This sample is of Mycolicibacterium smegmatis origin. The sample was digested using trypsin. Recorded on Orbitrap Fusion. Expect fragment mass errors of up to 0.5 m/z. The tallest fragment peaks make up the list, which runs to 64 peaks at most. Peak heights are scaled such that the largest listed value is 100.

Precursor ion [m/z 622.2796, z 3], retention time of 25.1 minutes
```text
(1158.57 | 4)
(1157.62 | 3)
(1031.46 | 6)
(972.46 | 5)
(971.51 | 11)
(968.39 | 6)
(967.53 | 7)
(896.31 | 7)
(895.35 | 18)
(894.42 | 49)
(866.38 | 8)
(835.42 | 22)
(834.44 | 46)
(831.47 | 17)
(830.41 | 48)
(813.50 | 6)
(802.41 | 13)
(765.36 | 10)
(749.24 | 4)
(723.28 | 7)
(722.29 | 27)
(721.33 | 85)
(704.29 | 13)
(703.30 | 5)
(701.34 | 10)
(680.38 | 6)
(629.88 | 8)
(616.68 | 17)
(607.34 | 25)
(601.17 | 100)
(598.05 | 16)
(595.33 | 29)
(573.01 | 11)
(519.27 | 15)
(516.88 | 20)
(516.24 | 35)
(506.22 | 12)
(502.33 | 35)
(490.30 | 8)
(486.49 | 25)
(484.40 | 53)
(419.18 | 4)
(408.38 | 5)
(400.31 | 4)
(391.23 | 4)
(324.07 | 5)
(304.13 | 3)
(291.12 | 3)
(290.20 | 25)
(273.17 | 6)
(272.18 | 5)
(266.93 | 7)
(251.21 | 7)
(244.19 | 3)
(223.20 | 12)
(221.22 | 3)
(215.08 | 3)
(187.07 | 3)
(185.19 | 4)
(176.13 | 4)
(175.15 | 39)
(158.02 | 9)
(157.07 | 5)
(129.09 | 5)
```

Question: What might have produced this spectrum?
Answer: RDAM[+15.9949]FAGEHINTSEDR (secure)

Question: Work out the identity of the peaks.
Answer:
- a1, 129.09
- y1-H2O, 157.07
- y1, 175.15
- a2, 244.19
- y2-NH3, 273.17
- y2, 290.20
- y3, 419.18
- y8²⁺, 486.49
- b4, 490.30
- y4, 506.22
- b9²⁺, 516.24
- b10²⁺, 573.01
- y5, 607.34
- precursor-H2O³⁺, 616.68
- b11²⁺, 629.88
- y6-H2O, 703.30
- y6-NH3, 704.29
- y6, 721.33
- y6 M+1, 722.29
- b7, 765.36
- y7, 834.44
- y7 M+1, 835.42
- b8, 894.42
- b8 M+1, 895.35
- y8, 971.51
- y8 M+1, 972.46
- b9, 1031.46
- y10, 1157.62